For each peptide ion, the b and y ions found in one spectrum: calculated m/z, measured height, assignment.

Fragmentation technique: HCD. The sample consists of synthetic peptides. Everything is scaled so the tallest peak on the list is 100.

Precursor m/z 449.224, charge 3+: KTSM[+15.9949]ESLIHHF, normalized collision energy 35
166.086 67 = y1
220.606 4 = y3^2
230.150 4 = b2
232.612 2 = b4^2
277.148 8 = y4^2
297.134 6 = b5^2
303.145 100 = y2
317.182 7 = b3
333.690 4 = y5^2
340.650 5 = b6^2
377.206 6 = y6^2
440.204 49 = y3
441.727 2 = y7^2
464.217 13 = b4
515.245 4 = y8^2
553.288 31 = y4
558.761 2 = y9^2
593.260 11 = b5
666.372 15 = y5
680.292 13 = b6
753.404 12 = y6
793.376 6 = b7
882.447 4 = y7
906.460 2 = b8
1043.519 2 = b9

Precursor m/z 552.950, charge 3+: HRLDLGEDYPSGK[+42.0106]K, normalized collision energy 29
147.113 3 = y1
261.643 19 = b4^2
279.666 43 = y5^2
294.167 3 = b2
317.218 4 = y2
318.185 4 = b5^2
346.696 11 = b6^2
361.198 5 = y6^2
374.240 8 = y3
411.217 20 = b7^2
461.272 20 = y4
468.730 96 = b8^2
522.278 10 = b4
550.262 16 = b9^2
558.325 100 = y5
598.788 2 = b10^2
635.362 5 = b5
692.384 8 = b6
721.388 12 = y6
760.391 1 = y13^2
821.426 7 = b7
836.415 10 = y7
936.453 44 = b8
965.457 2 = y8
1022.479 3 = y9
1099.517 11 = b9

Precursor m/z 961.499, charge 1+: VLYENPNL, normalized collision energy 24
213.160 5 = b2
246.145 3 = y2
343.198 100 = y3
376.223 8 = b3
457.241 48 = y4
505.266 12 = b4
586.283 11 = y5
619.309 93 = b5
716.361 11 = b6
749.346 18 = y6
830.404 15 = b7

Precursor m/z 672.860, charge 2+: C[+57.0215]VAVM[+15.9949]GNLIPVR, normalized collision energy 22
175.119 5 = y1
260.106 25 = b2
274.187 2 = y2
331.143 24 = b3
371.240 100 = y3
430.212 13 = b4
458.258 2 = y8^2
484.324 12 = y4
507.792 2 = y9^2
543.310 6 = y10^2
577.247 8 = b5
711.451 2 = y6
748.312 2 = b7
768.473 17 = y7
861.396 9 = b8
915.508 26 = y8
974.480 32 = b9
1014.576 14 = y9
1085.614 35 = y10
1170.601 2 = b11

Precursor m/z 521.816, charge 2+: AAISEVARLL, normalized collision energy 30
132.102 3 = y1
143.081 12 = b2
245.186 4 = y2
256.166 12 = b3
343.198 6 = b4
394.237 2 = y7^2
399.727 3 = b8^2
401.287 8 = y3
450.779 5 = y8^2
472.240 2 = b5
472.324 25 = y4
571.393 32 = y5
700.435 29 = y6
787.467 100 = y7
798.447 6 = b8
900.551 12 = y8
911.531 2 = b9
971.588 1 = y9

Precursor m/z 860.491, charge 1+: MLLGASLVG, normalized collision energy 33
175.108 17 = y2
245.132 100 = b2
358.216 30 = b3
375.224 3 = y4
415.237 21 = b4
486.274 24 = b5
573.307 43 = b6
686.391 14 = b7
785.459 5 = b8

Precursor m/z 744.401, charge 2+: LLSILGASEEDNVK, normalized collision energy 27
147.113 3 = y1
227.175 21 = b2
246.181 1 = y2
314.207 27 = b3
360.224 4 = y3
427.292 21 = b4
475.251 4 = y4
531.259 7 = y10^2
540.376 4 = b5
587.801 1 = y11^2
604.294 4 = y5
631.317 2 = y12^2
733.336 6 = y6
820.368 24 = y7
891.405 17 = y8
948.427 100 = y9
1061.511 51 = y10
1174.595 8 = y11
1261.627 26 = y12

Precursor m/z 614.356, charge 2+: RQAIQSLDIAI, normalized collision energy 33
132.102 11 = y1
203.139 21 = y2
285.167 1 = b2
299.177 4 = b5^2
342.693 5 = b6^2
356.204 3 = b3
399.235 2 = b7^2
456.749 10 = b8^2
469.288 13 = b4
597.347 17 = b5
684.379 10 = b6
797.463 7 = b7
912.490 100 = b8
1025.574 14 = b9
1096.611 7 = b10

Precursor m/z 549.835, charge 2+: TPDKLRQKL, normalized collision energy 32
199.108 11 = b2
314.135 10 = b3
393.271 16 = y6^2
450.785 15 = y7^2
484.288 42 = b8^2
499.311 100 = y8^2
544.357 15 = y4
657.441 35 = y5
785.536 40 = y6
900.562 44 = y7
997.615 10 = y8

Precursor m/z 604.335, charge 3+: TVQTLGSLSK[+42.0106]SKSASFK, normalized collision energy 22
201.123 19 = b2
329.182 6 = b3
430.230 3 = b4
506.277 2 = y9^2
543.314 3 = b5
562.819 2 = y10^2
606.335 5 = y11^2
634.846 41 = y12^2
691.388 14 = y13^2
741.912 36 = y14^2
805.941 100 = y15^2
855.475 1 = y16^2